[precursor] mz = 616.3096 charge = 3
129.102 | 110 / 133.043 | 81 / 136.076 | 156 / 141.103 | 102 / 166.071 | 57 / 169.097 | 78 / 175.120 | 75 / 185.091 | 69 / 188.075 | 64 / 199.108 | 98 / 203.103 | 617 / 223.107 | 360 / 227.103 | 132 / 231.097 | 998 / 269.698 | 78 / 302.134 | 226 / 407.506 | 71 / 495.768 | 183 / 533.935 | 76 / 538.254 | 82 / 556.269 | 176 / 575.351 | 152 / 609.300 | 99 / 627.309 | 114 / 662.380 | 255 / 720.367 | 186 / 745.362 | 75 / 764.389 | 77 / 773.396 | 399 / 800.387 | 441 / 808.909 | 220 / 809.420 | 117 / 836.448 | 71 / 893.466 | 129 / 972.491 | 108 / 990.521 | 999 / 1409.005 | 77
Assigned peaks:
175.120,y1 +R
575.351,y5
662.380,y6 +S
836.448,y8 +SS
893.466,y9 +G
990.521,y10 +P
495.768,y10²⁺
773.396,y14²⁺
808.909,y15²⁺ +A
231.097,b2 +TE
302.134,b3 +A
764.389,y14-H2O²⁺
203.103,a2
141.103,int. AP-CO
169.097,int. AP
199.108,int. PE-CO
227.103,int. PE
556.269,int. PESK[GG]
First choice: TEAPESK[GG]PGSSSSLSLR
Chance of being right: 99%
Mods: a diglycine remnant of ubiquitin on K7
Molecular formula: C75H127N23O31
Intensity explained: 67%
From protein: Battenin (CLN3, Q13286)
Position in protein: 256-272
Protein's organism: Homo sapiens
Order taken from the database: T1-E2, P4-K7, S13-L16

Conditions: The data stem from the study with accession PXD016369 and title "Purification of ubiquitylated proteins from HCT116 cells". The analysed material came from Homo sapiens. Recorded for this sample: strain: HCT116; material: cells; health: colon carcinoma; treatment: untreated; dose: 0 M; time: 0 min; extract: di-Gly peptide enrichment of TUBE-captured ubiquitylated proteins. The protease here was trypsin. The data come from Q Exactive.